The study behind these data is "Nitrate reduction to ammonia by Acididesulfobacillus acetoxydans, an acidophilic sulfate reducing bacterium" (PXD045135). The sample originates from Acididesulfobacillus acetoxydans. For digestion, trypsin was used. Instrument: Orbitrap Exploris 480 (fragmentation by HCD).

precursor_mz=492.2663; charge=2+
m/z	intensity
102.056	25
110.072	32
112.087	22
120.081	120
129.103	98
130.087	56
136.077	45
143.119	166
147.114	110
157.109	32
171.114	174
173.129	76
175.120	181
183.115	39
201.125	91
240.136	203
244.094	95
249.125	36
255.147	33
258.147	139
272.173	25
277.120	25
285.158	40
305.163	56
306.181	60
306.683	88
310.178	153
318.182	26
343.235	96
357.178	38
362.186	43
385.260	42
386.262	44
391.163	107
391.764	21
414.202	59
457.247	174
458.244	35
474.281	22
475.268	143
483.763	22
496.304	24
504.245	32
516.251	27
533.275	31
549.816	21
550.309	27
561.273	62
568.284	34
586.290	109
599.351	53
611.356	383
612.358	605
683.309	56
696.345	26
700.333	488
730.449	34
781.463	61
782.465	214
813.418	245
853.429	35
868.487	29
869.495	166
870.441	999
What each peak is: 147.114 y1 +K, 310.178 y2 +Y, 457.247 y3 +F, 586.290 y4 +E, 700.333 y5 +N, 813.418 y6 +I, 870.441 y7 +G, 171.114 b2 +LG, 129.103 y1-H2O, 130.087 y1-NH3, 568.284 y4-H2O, 683.309 y5-NH3, 143.119 a2, 244.094 internal NE, 249.125 internal EF-CO, 277.120 internal EF, 285.158 internal GIN, 357.178 internal INE, 391.163 internal NEF, 414.202 internal GINE, 504.245 internal INEF, 102.056 Imm-E, 120.081 Imm-F, 136.077 Imm-Y
Proposed peptide: LGINEFYK
How sure: 0.99
Modified residues: none; Explained intensity: 51%; Bond coverage: 7 of 7; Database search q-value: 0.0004; Source protein: Penicillin binding protein transpeptidase domain (DEACI_0195, A0A8S0WQV9); Location: 366-373; Species: Acididesulfobacillus acetoxydans; Neutral mass: 982.518 Da
Likely co-fragmented peptide: LSGLPELPR, 2+, precursor 491.29. Ions: 175.120 y1, 201.125 b2, 258.147 b3, 272.173 y2, 385.260 y3, 611.356 y5, 781.463 y7, 868.487 y8